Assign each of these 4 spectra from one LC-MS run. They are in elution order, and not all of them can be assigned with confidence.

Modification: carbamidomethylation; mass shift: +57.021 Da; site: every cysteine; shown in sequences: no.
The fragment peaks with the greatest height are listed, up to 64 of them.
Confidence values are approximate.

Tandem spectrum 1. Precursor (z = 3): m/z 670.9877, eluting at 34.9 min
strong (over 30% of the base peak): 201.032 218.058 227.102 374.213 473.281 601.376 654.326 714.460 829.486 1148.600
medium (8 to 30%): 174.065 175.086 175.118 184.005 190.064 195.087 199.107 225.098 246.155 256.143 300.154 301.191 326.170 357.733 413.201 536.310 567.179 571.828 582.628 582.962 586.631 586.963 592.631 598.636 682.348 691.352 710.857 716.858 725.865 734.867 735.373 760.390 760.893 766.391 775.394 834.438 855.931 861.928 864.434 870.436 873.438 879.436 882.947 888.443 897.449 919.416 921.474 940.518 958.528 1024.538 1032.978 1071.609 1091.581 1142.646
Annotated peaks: y1 +R at 175.118; y2 +A at 246.155; y3 +Q at 374.213; y4 +V at 473.281; y5 +K at 601.376; y5²⁺ at 301.191; y6 +L at 714.460; y6²⁺ at 357.733; y7 +D at 829.486; y8 +E at 958.528; y9 +L at 1071.609; y9²⁺ at 536.310; y10 +A at 1142.646; y10²⁺ at 571.828; y16²⁺ at 897.449; y16³⁺ at 598.636; b2 +GC at 218.058; b5 +PE[+23.9581]V at 567.179; y8-H2O at 940.518; y16-H2O²⁺ at 888.443; a2 at 190.064
Sequence: GCPEVSSQALEDLKVQAR, carrying an aluminium ion in place of three protons (+23.958 Da) at an undetermined site
Assignment confidence: 90%
Protein: OmpA/MotB domain protein (Fjoh_0697, A5FM39); Taxon: Flavobacterium johnsoniae

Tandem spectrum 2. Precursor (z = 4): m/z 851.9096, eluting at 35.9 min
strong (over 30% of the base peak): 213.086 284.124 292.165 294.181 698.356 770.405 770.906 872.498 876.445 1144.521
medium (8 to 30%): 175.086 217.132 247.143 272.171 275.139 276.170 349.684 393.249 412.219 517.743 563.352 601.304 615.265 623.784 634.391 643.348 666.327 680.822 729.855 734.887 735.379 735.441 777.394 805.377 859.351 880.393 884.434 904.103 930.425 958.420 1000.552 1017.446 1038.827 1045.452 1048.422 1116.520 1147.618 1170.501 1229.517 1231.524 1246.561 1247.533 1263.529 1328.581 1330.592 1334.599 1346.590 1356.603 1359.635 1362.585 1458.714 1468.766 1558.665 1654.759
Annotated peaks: y2 +FK at 294.181; y3 +V at 393.249; y5 +GL at 563.352; y6 +A at 634.391; y7 +T at 735.441; y8 +H at 872.498; y9 +Q at 1000.552; y10 +F at 1147.618; y13 +PSH at 1468.766; y13²⁺ at 734.887; y14²⁺ +A at 770.405; y16²⁺ +PD at 876.445; b2 +YK at 292.165; y2-H2O at 276.170; b2-NH3 at 275.139; internal-PDA at 284.124; y14²⁺ isotope at 770.906
Sequence: YKW[+31.9898]SVSGDREDAAGVPDAPSHFQHTAGLVFK
Assignment confidence: 30%

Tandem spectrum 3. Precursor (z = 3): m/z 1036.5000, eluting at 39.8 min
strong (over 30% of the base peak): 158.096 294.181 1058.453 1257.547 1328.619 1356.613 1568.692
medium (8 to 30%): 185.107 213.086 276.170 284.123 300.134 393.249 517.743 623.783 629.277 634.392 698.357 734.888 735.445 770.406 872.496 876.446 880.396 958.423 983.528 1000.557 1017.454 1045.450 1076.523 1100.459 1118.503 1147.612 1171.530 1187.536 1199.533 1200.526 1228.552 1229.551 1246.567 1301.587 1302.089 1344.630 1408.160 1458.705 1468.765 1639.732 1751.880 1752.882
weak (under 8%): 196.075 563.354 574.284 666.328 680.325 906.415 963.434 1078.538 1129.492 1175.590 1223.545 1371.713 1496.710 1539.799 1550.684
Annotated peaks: y2 +FK at 294.181; y3 +V at 393.249; y5 +GL at 563.354; y6 +A at 634.392; y7 +T at 735.445; y8 +H at 872.496; y9 +Q at 1000.557; y12 +SHF at 1371.713; y13 +P at 1468.765; y13²⁺ at 734.888; y14 +A at 1539.799; y14²⁺ at 770.406; y16 +PD at 1751.880; y16²⁺ at 876.446; b2 +[+26.0157]-WS at 300.134; b9 at 1058.453; b10 +A at 1129.492; b11 +A at 1200.526; b12 +G at 1257.547; b12²⁺ at 629.277; b13 +V at 1356.613; b15 +PD at 1568.692; b16 +A at 1639.732; b21²⁺ at 1118.503; b25²⁺ at 1301.587; y2-H2O at 276.170; y9-NH3 at 983.528; b15-H2O at 1550.684; b23-H2O²⁺ at 1228.552; a1 at 185.107; a12 at 1229.551; a13 at 1328.619; internal-PD at 213.086; internal-PDA at 284.123; b25²⁺ isotope at 1302.089; y16 isotope at 1752.882
Sequence: [+26.0157]-WSVSGDREDAAGVPDAPSHFQHTAGLVFK
Assignment confidence: 65%

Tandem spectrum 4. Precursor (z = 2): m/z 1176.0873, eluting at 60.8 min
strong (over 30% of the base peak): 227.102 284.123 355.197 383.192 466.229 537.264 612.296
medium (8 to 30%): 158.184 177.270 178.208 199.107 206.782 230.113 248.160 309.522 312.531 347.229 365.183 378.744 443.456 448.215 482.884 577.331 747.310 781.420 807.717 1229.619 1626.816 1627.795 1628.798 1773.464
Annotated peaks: y2 +TK at 248.160; y3 +V at 347.229; y5 +MV at 577.331; y7 +GF at 781.420; y14 at 1626.816; b2 +[+26.0157]-EA at 227.102; b3 +G at 284.123; b4 +V at 383.192; b7 +TAG at 612.296; b16 at 1627.795; b4-H2O at 365.183; b5-H2O at 466.229; b6-H2O at 537.264; a2 at 199.107; a4 at 355.197; internal-TAG at 230.113; internal-YING at 448.215; b16 isotope at 1628.798
Sequence: [+26.0157]-EAGVTAGLPDYINGWGFMVVTK
Assignment confidence: 40%

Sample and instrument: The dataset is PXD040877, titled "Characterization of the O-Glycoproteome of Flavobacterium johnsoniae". Source species: Flavobacterium johnsoniae UW101. The study characterises the O-glycoproteome of the gliding Bacteroidota bacterium Flavobacterium johnsoniae, identifying glycosylation sites and the major glycan structure. Cells were fractionated into membrane (cell envelope), soluble and culture fluid fractions. Each fraction was separated by SDS-PAGE into 12 bands and analysed. The proteins had been digested by trypsin. The instrument used was Orbitrap Fusion Lumos.